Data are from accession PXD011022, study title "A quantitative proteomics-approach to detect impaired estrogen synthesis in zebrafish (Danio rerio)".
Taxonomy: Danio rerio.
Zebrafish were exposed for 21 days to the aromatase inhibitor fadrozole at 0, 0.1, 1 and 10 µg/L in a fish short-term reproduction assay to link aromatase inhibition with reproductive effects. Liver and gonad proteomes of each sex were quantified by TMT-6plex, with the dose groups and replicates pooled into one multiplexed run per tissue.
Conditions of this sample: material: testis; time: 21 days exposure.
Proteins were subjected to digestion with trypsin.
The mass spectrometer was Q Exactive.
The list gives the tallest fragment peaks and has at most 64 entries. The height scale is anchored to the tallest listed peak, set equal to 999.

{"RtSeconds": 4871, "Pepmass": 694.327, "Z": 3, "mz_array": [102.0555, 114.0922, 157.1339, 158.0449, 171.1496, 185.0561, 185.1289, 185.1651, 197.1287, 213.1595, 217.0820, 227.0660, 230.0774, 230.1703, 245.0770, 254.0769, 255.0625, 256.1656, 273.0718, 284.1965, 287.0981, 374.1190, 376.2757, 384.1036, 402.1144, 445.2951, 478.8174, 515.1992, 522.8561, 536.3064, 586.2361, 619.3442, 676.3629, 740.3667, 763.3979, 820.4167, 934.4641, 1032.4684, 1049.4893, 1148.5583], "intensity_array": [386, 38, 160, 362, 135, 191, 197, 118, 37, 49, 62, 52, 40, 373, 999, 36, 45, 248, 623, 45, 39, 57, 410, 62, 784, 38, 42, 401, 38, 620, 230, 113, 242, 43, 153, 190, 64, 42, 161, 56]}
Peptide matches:
- (+42.01)-DDEIAALVVDNGSGM(+15.99)C(+57.02)K(+229.16), very high
Molecular formula: C82[13C]4H142N21[15N]O33S2
Monoisotopic mass: 2079.9656 Da
Share of listed intensity explained: 91%
Backbone bonds with an ion: 8 of 16
Protein match: Actin, cytoplasmic 2 (actbb, Q7ZVF9)
Residues: 2-18
Observed mass: 2079.959 Da
Residues whose order the peaks leave open: A6-S13, G14-M15
Labelled peaks:
m/z 376.2757: y1
m/z 536.3064: y2
m/z 740.3667: y4
m/z 158.0449: b1
m/z 273.0718: b2
m/z 402.1144: b3
m/z 515.1992: b4
m/z 586.2361: b5
m/z 619.3442: y3-CH4SO
m/z 676.3629: y4-CH4SO
m/z 763.3979: y5-CH4SO
m/z 820.4167: y6-CH4SO
m/z 934.4641: y7-CH4SO
m/z 1049.4893: y8-CH4SO
m/z 1148.5583: y9-CH4SO
m/z 255.0625: b2-H2O
m/z 384.1036: b3-H2O
m/z 245.0770: a2
m/z 374.1190: a3
m/z 157.1339: internal-IA-CO
m/z 185.1289: internal-IA
m/z 185.1651: internal-LV-CO
m/z 213.1595: internal-LV
m/z 230.0774: internal-DN
m/z 256.1656: internal-IAA
m/z 284.1965: internal-ALV
m/z 287.0981: internal-DNG
m/z 102.0555: Imm-E
m/z 230.1703: intact tag